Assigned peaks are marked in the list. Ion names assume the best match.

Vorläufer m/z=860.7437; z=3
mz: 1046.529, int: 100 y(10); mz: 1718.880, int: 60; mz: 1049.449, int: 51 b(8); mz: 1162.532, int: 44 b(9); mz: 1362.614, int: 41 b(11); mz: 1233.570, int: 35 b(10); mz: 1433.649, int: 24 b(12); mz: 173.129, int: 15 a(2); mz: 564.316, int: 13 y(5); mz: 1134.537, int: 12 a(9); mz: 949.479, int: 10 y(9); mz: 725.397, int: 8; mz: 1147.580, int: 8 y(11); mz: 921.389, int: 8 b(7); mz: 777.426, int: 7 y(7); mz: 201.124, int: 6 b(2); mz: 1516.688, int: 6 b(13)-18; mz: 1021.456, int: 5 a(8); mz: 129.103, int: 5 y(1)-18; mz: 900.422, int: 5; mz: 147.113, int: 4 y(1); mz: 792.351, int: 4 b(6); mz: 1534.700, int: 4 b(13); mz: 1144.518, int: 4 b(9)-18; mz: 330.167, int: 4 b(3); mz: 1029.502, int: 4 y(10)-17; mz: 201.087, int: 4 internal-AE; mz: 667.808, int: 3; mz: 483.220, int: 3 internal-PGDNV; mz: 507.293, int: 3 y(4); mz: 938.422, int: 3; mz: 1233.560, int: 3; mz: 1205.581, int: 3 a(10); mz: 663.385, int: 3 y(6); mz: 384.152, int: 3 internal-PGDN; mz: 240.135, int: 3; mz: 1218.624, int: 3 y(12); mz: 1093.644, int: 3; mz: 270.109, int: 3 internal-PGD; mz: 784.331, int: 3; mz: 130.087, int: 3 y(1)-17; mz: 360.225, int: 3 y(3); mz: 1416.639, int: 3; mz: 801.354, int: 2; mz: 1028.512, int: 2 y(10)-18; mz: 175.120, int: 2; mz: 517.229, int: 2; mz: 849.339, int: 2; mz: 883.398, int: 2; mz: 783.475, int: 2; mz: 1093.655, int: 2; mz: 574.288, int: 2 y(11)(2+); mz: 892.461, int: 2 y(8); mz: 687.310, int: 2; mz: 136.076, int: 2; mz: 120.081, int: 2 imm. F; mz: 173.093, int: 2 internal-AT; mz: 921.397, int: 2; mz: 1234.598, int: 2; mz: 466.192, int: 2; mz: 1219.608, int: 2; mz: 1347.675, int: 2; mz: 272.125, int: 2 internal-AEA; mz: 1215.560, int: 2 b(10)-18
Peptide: SIEMH[Carbamidomethyl]HEQLAEATPGDNVGFNVK - very low / SIEMHH[Carbamidomethyl]EQLAEATPGDNVGFNVK - very low / SIEM[Carbamidomethyl]HHEQLAEATPGDNVGFNVK - very low
These differ only in where the modification sits.
Observed mass: 2579.209 Da

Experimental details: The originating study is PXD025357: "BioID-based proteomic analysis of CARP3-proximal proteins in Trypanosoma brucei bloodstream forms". Origin (species): Trypanosoma brucei. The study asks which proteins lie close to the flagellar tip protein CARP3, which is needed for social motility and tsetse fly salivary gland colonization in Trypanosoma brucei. The protein sample was treated with trypsin for digestion. Measurements were performed with Q Exactive as the instrument. Fragments with a clear isotope pattern were recalculated as singly charged ions.